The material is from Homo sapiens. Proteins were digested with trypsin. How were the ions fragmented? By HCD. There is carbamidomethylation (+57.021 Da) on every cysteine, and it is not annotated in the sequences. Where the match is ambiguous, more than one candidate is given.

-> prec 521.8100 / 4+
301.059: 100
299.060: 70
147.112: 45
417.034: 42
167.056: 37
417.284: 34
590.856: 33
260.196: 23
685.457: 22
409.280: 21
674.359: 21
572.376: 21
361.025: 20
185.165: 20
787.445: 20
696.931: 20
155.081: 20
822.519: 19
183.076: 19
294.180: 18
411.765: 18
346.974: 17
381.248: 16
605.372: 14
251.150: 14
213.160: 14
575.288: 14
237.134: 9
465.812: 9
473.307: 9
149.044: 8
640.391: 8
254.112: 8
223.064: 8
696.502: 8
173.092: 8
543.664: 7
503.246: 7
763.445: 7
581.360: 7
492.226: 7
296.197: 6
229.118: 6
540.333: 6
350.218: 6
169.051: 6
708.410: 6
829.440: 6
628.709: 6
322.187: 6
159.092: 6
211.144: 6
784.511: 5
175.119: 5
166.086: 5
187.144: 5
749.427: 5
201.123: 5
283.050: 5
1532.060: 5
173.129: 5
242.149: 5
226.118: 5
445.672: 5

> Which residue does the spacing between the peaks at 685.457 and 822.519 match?
Subtraction gives 137.062, which matches the residue mass of histidine (H) (137.059).

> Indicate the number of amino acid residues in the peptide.
21 residues long.

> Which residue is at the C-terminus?
It is lysine (K).

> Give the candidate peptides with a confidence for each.
EAAAIHVLVTGSLHLVGGVLK, probability 99%

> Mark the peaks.
147.112 -> y1, 173.092 -> a2, 183.076 -> b2-H2O, 254.112 -> b3-H2O, 260.196 -> y2, 322.187 -> AIH internal, 350.218 -> IHV internal, 411.765 -> y8^2, 473.307 -> y5, 540.333 -> y11^2, 543.664 -> y16^3, 572.376 -> y6, 575.288 -> b6-H2O, 581.360 -> y17^3, 590.856 -> y12^2, 640.391 -> y13^2, 674.359 -> b7-H2O, 685.457 -> y7, 696.931 -> y14^2, 787.445 -> b8-H2O, 822.519 -> y8

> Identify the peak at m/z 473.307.
At m/z 473.307: y5, corresponding to the last 5 residues (GGVLK), charge 1+.

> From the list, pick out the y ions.
y1, y2, y5, y6, y7, y8, y11, y12, y13, y14, y16 and y17.

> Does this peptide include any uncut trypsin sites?
No.